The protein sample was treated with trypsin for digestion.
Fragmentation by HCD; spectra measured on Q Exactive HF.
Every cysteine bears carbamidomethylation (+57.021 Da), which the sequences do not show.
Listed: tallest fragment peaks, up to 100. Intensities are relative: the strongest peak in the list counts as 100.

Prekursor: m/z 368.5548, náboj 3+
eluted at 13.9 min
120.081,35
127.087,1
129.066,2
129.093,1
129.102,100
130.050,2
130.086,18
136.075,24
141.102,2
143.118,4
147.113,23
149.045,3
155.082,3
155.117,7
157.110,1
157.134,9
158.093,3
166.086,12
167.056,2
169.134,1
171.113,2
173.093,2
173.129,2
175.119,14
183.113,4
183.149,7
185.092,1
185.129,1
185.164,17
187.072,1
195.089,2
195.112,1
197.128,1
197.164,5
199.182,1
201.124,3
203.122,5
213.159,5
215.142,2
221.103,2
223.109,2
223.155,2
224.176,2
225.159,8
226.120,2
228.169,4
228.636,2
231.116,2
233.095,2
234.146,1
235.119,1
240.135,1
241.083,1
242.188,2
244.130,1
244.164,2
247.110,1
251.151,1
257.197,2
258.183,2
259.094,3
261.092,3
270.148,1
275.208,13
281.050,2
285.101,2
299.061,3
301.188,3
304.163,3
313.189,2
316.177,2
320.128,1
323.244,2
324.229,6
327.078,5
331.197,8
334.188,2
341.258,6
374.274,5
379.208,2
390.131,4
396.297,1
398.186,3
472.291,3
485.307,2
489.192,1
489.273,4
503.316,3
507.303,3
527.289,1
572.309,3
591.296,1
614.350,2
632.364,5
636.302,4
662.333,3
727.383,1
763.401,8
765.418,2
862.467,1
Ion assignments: 129.102 y1-H2O | 130.086 y1-NH3 | 147.113 y1 | 224.176 b2-H2O | 225.159 b2-NH3 | 242.188 b2 | 257.197 y2-H2O | 258.183 y2-NH3 | 275.208 y2 | 323.244 b3-H2O | 324.229 b3-NH3 | 341.258 b3 | 374.274 y3 | 390.131 internal-MEE | 472.291 b4 | 485.307 y4-H2O | 503.316 y4 | 614.350 y5-H2O | 632.364 y5 | 763.401 y6 | 862.467 y7
Ranking:
* KLVMEEVKK, 99%
Modifications: none
Molecular formula: C49H90N12O14S
Precursor mass error: +0.5 ppm
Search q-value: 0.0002
Observed mass: 1102.643 Da